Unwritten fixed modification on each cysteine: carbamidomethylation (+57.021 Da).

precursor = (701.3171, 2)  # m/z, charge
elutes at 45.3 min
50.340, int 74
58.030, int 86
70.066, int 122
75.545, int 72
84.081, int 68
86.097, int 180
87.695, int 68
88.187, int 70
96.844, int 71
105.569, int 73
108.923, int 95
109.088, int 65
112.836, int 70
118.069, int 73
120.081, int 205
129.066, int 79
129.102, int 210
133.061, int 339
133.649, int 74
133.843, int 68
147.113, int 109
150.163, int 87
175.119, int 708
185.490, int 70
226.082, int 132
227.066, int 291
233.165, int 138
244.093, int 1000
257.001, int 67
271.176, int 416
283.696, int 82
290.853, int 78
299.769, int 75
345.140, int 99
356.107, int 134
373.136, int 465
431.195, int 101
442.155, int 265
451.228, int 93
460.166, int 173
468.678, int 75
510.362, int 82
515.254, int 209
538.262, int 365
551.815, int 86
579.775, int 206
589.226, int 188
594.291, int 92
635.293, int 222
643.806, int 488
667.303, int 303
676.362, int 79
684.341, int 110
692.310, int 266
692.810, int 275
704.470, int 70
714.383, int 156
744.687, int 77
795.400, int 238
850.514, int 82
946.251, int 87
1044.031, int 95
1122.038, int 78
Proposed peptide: DQESFKESFER
Confidence: very strong, 99%
Modifications: none; Chemical formula: C60H88N16O23; Bonds covered: 9 of 10; Protein match: Pyruvate carboxylase (CNAG_05907, J9VP17); Protein positions: 226-236; Residues whose order the peaks leave open: F9-E10
Explained peaks:
50.340, int 74 (n/a)
58.030, int 86 (n/a)
70.066, int 122 (n/a)
75.545, int 72 (n/a)
84.081, int 68 (imm(K-NH3))
86.097, int 180 (n/a)
87.695, int 68 (n/a)
88.187, int 70 (n/a)
96.844, int 71 (n/a)
105.569, int 73 (n/a)
108.923, int 95 (n/a)
109.088, int 65 (n/a)
112.836, int 70 (n/a)
118.069, int 73 (n/a)
120.081, int 205 (imm(F))
129.066, int 79 (n/a)
129.102, int 210 (n/a)
133.061, int 339 (n/a)
133.649, int 74 (n/a)
133.843, int 68 (n/a)
147.113, int 109 (n/a)
150.163, int 87 (n/a)
175.119, int 708 (y1+)
185.490, int 70 (n/a)
226.082, int 132 (b2-H2O+)
227.066, int 291 (b2-NH3+)
233.165, int 138 (n/a)
244.093, int 1000 (b2+)
257.001, int 67 (n/a)
271.176, int 416 (n/a)
283.696, int 82 (n/a)
290.853, int 78 (n/a)
299.769, int 75 (n/a)
345.140, int 99 (a3+)
356.107, int 134 (b3-NH3+)
373.136, int 465 (b3+)
431.195, int 101 (n/a)
442.155, int 265 (b4-H2O+)
451.228, int 93 (y3+)
460.166, int 173 (b4+)
468.678, int 75 (n/a)
510.362, int 82 (n/a)
515.254, int 209 (y8++)
538.262, int 365 (y4+)
551.815, int 86 (n/a)
579.775, int 206 (y9++)
589.226, int 188 (b5-H2O+)
594.291, int 92 (n/a)
635.293, int 222 (y10-NH3++)
643.806, int 488 (y10++)
667.303, int 303 (y5+)
676.362, int 79 (n/a)
684.341, int 110 (n/a)
692.310, int 266 (precursor-H2O++)
692.810, int 275 (precursor-NH3++)
704.470, int 70 (n/a)
714.383, int 156 (n/a)
744.687, int 77 (n/a)
795.400, int 238 (y6+)
850.514, int 82 (n/a)
946.251, int 87 (n/a)
1044.031, int 95 (n/a)
1122.038, int 78 (n/a)

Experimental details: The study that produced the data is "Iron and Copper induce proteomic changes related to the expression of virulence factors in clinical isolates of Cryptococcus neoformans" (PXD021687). The sample analysed here came from Cryptococcus neoformans VNI. Sample details: strain: clinical isolate 2807 (VNI); material: cytoplasmic protein extract of yeast cells; medium: minimal medium. Cleaved with trypsin. Instrument for these spectra: Q Exactive HF.